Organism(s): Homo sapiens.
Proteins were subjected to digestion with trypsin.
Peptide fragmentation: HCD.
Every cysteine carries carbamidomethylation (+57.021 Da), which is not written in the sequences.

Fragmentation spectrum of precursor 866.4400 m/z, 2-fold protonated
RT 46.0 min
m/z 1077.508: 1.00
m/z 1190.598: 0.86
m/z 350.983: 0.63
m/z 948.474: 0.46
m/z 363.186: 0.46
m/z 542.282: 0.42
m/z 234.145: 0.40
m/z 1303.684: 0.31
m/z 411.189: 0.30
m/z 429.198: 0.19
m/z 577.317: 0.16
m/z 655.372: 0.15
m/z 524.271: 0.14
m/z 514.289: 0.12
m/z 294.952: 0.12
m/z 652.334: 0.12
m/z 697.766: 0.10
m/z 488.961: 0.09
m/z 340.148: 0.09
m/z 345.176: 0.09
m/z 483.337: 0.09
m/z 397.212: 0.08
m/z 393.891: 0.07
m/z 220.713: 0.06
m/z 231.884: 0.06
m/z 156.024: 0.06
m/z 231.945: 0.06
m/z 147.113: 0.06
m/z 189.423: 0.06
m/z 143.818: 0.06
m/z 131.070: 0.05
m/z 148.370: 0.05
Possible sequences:
* ELDALLEQQN(+0.98)TIESK (low)
* ELDALLEQ(+0.98)QNTIESK (very low)
* ELDALLEQQ(+0.98)NTIESK (very low)
Localization is not certain.
From protein: Conserved oligomeric Golgi complex subunit 4 (COG4, Q9H9E3)
Position in protein: 59-73
Taxon: Homo sapiens
Peak annotations (top candidate): 147.11 -> y1 +K | 234.15 -> y2 +S | 363.19 -> y3 +E | 577.32 -> y5 +TI | 948.47 -> y8 +QQN(+0.98) | 1077.51 -> y9 +E | 1190.60 -> y10 +L | 1303.68 -> y11 +L | 652.33 -> y11^2 | 429.20 -> b4 | 542.28 -> b5 +L | 655.37 -> b6 +L | 345.18 -> y3-H2O | 340.15 -> b3-H2O | 411.19 -> b4-H2O | 524.27 -> b5-H2O | 514.29 -> a5